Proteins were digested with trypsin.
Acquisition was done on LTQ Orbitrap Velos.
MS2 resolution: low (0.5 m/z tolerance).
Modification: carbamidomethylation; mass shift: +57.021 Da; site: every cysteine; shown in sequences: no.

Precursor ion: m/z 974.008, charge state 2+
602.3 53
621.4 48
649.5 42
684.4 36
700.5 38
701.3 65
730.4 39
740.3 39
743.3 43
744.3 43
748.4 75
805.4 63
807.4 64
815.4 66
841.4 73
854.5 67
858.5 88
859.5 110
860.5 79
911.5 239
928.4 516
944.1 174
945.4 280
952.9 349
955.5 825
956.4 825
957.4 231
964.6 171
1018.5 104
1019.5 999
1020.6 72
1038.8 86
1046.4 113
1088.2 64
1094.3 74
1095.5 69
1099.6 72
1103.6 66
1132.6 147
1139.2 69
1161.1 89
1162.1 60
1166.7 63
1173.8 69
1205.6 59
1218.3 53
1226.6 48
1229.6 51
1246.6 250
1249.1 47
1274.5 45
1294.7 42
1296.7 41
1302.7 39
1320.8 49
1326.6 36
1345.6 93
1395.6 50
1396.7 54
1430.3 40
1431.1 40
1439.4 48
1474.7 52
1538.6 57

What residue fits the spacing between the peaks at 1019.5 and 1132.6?
Taking the difference yields 113.1, in agreement with leucine or isoleucine (L/I), residue mass 113.1.

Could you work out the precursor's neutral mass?
A neutral mass of 1946.001 Da follows from (m/z − 1.00728) × 2.

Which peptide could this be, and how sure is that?
CLAQEVNIPDWIVDLR(+6)
How sure: confident

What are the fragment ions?
  602.3 b(5)
  621.4 y(5)
  701.3 b(6)
  807.4 y(6)
  815.4 b(7)
  911.5 b(8)-NH3
  928.4 b(8)
  1019.5 y(8)
  1020.6 y(8) isotope
  1132.6 y(9)
  1229.6 y(10)-NH3
  1246.6 y(10)
  1326.6 b(11)
  1345.6 y(11)
  1474.7 y(12)
  1538.6 b(13)

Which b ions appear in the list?
b5, b6, b7, b8, b11 and b13.

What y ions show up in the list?
y5, y6, y8, y9, y10, y11 and y12.